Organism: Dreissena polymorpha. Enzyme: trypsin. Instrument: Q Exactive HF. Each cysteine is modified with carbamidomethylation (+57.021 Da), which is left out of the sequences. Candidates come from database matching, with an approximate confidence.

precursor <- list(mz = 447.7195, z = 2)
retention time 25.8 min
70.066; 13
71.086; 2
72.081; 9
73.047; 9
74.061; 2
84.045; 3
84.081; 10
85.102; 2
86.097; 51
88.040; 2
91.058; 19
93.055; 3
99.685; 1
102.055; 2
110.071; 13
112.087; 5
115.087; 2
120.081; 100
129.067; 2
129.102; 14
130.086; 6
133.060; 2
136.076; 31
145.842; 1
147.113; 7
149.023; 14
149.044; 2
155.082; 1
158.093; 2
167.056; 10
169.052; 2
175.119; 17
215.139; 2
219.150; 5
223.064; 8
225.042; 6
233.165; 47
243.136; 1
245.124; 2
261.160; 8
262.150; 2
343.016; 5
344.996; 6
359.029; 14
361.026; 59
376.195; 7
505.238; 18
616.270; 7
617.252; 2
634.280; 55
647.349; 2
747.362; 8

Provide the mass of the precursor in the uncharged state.
It comes to 893.424 Da, via (m/z − 1.00728) × 2.

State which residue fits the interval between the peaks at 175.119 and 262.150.
The gap amounts to 87.031; the matching residue is serine (S) at residue mass 87.032.

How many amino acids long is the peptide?
The peptide has 7 residues.

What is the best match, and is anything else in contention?
  FLEENSR - 99%

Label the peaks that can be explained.
Imm-F: 120.081
y5+: 634.280
Imm-L/I: 86.097
a2+: 233.165
y4+: 505.238
y1+: 175.119
y6+: 747.362
b2+: 261.160
y3+: 376.195
Imm-R-NH3: 112.087
Imm-E-H2O: 84.045
y1-NH3+: 158.093
Imm-E: 102.055
y2-NH3+: 245.124
y2+: 262.150
internal LE-CO: 215.139
y5-NH3+: 617.252
internal LE: 243.136